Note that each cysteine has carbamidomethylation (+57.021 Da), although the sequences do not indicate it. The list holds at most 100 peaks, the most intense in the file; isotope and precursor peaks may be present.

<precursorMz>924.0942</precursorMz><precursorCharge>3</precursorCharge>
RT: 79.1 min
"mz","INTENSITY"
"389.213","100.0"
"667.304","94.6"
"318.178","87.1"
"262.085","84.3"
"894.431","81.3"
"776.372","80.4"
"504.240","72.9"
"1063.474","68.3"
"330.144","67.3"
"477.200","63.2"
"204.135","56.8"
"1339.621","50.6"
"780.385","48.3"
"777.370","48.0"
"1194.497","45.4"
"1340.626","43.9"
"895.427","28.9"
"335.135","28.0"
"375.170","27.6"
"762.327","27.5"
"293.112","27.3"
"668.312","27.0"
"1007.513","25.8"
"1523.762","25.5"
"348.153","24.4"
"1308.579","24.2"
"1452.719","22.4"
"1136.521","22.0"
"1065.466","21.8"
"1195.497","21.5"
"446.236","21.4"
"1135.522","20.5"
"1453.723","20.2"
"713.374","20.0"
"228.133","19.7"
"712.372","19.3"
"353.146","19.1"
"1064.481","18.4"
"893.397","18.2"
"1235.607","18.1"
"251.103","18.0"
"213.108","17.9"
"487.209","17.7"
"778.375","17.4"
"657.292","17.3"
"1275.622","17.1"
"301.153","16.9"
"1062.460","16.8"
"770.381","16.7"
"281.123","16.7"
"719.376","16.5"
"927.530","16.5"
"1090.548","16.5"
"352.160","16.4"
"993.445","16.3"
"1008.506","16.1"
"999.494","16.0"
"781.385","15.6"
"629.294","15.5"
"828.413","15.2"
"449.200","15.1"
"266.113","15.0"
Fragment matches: y2 +GK 204.135, y3 +N 318.178, y4 +A 389.213, y5 +D 504.240, y6 +Y 667.304, y7 +L 780.385, y8 +N 894.431, y9 +L 1007.513, y12 +NAM[Oxidation] 1339.621, y13 +L 1452.719, y14 +A 1523.762, y3-NH3 301.153, y5-NH3 487.209, y10-CH4SO 1090.548, b3-NH3 266.113, b4-H2O 352.160, b4-NH3 353.146, int(LN) 228.133, int(SY) 251.103, int(YE) 293.112, int(PSY-H2O) 330.144, int(PSY) 348.153, int(M[Oxidation]LN) 375.170, int(GLDY) 449.200, int(PSYE) 477.200, y6 isotope 668.312, y7 isotope 781.385, y8 isotope 895.427, y12 isotope 1340.626, y13 isotope 1453.723
Peptide call: ANPSYEGLDYHALNAM[Oxidation]LNLYDANGK 0.90
Modifications: oxidation on M16
Molecular formula: C121H180N32O41S
Calculated monoisotopic mass: 2769.2704 Da
Cleavages seen: 11 of 24
Neutral mass: 2769.261 Da
Residues the ladder does not order: A1-H11, N14-M16, G24-K25

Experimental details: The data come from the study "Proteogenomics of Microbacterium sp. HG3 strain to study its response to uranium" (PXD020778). The sample analysed here came from Microbacterium sp. Recorded for this sample: strain: HG3. Digestion of the proteins employed trypsin. Instrument: Q Exactive HF.